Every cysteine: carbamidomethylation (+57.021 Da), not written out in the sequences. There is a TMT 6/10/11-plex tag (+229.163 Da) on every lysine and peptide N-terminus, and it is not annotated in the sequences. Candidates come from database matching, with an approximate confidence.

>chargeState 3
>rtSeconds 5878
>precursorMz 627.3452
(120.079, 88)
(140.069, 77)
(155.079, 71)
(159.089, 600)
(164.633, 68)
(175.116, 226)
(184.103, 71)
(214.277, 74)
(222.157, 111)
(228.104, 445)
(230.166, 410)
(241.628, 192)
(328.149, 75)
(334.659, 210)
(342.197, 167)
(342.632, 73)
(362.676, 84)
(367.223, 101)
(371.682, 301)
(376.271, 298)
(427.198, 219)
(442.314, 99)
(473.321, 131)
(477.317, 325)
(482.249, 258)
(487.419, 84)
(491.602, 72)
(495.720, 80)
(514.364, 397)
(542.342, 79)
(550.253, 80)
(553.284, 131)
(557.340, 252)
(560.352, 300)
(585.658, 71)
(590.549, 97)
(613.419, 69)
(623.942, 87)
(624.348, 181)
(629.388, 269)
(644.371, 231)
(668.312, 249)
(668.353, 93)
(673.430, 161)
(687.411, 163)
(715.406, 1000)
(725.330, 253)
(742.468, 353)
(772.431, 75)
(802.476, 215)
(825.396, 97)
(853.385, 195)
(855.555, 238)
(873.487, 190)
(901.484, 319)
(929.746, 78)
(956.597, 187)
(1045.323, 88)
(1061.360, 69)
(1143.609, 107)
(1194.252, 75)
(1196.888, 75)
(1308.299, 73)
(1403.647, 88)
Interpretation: LVDSAWLEIM[Oxidation]TK
Estimated probability: 0.90
Runners-up: -
PTMs: oxidation on M10; Matched intensity: 41%; Organism: Mus musculus
Assigned peaks: 376.271 -> y(1) | 477.317 -> y(2) | 624.348 -> y(3) | 442.314 -> b(2) | 557.340 -> b(3) | 644.371 -> b(4) | 715.406 -> b(5) | 901.484 -> b(6) | 1143.609 -> b(8) | 560.352 -> y(3)-CH4SO | 673.430 -> y(4)-CH4SO | 802.476 -> y(5)-CH4SO | 687.411 -> a(5) | 873.487 -> a(6) | 159.089 -> imm. W | 230.166 -> intact tag

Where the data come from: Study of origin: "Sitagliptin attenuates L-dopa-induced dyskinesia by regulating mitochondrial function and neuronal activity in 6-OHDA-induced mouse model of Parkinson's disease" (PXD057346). Sample organism: Mus musculus. The sample: run type: fraction series; material: striatum; mixed conditions: vehicle + L-dopa and sitagliptin + L-dopa; fraction: fraction 11. Digestion of the proteins employed trypsin. Instrument and fragmentation method: Orbitrap Exploris 240, HCD.